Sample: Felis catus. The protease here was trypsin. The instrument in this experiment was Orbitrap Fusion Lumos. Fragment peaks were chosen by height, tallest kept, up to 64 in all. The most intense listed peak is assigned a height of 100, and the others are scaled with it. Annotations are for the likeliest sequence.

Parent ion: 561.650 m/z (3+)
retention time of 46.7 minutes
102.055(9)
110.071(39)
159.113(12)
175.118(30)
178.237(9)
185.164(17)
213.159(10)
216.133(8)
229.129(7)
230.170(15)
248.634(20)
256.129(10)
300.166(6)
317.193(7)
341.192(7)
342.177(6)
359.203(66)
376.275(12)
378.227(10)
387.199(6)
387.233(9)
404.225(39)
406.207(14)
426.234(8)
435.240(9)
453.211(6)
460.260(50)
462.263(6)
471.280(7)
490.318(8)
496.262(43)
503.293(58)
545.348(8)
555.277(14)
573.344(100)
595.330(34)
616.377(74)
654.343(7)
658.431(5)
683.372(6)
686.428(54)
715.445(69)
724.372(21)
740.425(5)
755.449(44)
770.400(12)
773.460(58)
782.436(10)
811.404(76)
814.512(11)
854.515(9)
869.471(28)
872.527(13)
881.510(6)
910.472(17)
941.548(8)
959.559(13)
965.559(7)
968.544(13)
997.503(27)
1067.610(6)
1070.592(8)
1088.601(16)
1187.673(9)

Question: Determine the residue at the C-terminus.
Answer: R (arginine).

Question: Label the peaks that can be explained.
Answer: y1+ = 175.118, y3+ = 359.203, y4+ = 496.262, y4++ = 248.634, y5+ = 595.330, y6+ = 724.372, y7+ = 811.404, y7++ = 406.207, y8+ = 910.472, y9+ = 997.503, b2+ = 460.260, b3+ = 573.344, b4+ = 686.428, b5+ = 773.460, b6+ = 872.527, b7+ = 959.559, b8+ = 1088.601, b9+ = 1187.673, y3-H2O+ = 341.192, y3-NH3+ = 342.177, b5-H2O+ = 755.449, b6-H2O+ = 854.515, b7-H2O+ = 941.548, b8-H2O+ = 1070.592, a3+ = 545.348, a4+ = 658.431, SEVH internal = 453.211, imm(E) = 102.055, imm(H) = 110.071, intact tag = 230.170

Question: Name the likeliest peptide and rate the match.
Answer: [TMT6plex]-TELISVSEVHPSR [0.99]

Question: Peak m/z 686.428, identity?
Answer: m/z 686.428 is due to b4+, that is, the first 4 residues (TELI), charge 1+.